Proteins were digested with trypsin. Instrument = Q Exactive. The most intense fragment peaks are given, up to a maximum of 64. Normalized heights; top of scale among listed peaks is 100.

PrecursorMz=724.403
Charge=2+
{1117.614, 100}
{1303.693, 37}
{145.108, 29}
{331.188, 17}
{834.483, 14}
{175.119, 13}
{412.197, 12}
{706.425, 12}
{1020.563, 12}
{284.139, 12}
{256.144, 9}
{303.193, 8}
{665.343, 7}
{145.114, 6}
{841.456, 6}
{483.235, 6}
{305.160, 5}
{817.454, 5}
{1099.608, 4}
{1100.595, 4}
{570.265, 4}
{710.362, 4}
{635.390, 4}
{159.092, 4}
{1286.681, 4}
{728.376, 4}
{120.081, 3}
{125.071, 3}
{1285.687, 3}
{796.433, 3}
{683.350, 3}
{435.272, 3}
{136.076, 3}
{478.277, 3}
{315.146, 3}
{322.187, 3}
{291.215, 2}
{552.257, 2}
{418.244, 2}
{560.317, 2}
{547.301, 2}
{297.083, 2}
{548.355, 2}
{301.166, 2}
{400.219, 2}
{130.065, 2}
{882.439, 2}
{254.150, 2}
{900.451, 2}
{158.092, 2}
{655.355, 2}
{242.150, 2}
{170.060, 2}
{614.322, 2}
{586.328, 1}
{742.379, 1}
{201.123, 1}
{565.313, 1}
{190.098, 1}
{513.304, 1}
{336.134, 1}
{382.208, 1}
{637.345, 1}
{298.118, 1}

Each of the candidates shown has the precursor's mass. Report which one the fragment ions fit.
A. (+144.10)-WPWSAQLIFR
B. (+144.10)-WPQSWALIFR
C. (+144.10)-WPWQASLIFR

Option: C; peptide: (+144.10)-WPWQASLIFR.

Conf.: very strong, 99%
Fragment annotation:
| m/z | ion |
|---|---|
| 175.119 | y1 |
| 322.187 | y2 |
| 435.272 | y3 |
| 548.355 | y4 |
| 635.390 | y5 |
| 706.425 | y6 |
| 834.483 | y7 |
| 1020.563 | y8 |
| 1117.614 | y9 |
| 331.188 | b1 |
| 614.322 | b3 |
| 742.379 | b4 |
| 900.451 | b6 |
| 158.092 | y1-NH3 |
| 305.160 | y2-NH3 |
| 418.244 | y3-NH3 |
| 817.454 | y7-NH3 |
| 1099.608 | y9-H2O |
| 1100.595 | y9-NH3 |
| 882.439 | b6-H2O |
| 303.193 | a1 |
| 586.328 | a3 |
| 201.123 | internal SL |
| 256.144 | internal PW-CO |
| 284.139 | internal PW |
| 315.146 | internal WQ |
| 400.219 | internal QASL |
| 412.197 | internal PWQ |
| 483.235 | internal PWQA |
| 570.265 | internal PWQAS |
| 683.350 | internal PWQASL |
| 120.081 | immonium F |
| 159.092 | immonium W |
| 145.108 | cleaved tag |